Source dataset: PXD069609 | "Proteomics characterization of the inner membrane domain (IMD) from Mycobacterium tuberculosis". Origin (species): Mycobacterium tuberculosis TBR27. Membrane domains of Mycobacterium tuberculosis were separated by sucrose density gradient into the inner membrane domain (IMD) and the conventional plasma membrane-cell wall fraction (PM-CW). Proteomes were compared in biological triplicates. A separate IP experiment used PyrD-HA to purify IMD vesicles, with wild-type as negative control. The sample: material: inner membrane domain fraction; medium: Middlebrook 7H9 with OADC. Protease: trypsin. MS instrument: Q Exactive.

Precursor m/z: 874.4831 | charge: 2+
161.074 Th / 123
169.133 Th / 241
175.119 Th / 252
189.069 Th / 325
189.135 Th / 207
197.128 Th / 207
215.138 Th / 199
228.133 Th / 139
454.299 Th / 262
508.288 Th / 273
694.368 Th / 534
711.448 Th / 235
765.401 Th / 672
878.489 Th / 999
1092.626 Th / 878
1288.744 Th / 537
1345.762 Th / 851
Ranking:
1. GMLTGPVTILAWSFVR (99%)
Modifications: none
Elemental formula: C82H130N20O20S
Mass error: +1.5 ppm
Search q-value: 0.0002
From protein: 5-methyltetrahydropteroyltriglutamate--homocysteine methyltransferase (metE, P9WK07)
Taxon: Mycobacterium tuberculosis
Measured neutral mass: 1746.952 Da
Order taken from the database: G1-M2, L3-T4, P6-V7, T8-I9, S13-V15
Fragment annotation: y1 = 175.119, y4 = 508.288, y5 = 694.368, y6 = 765.401, y7 = 878.489, y9 = 1092.626, y11 = 1288.744, y12 = 1345.762, b2 = 189.069, a2 = 161.074, internal-PV-CO = 169.133, internal-PV = 197.128, internal-LT = 215.138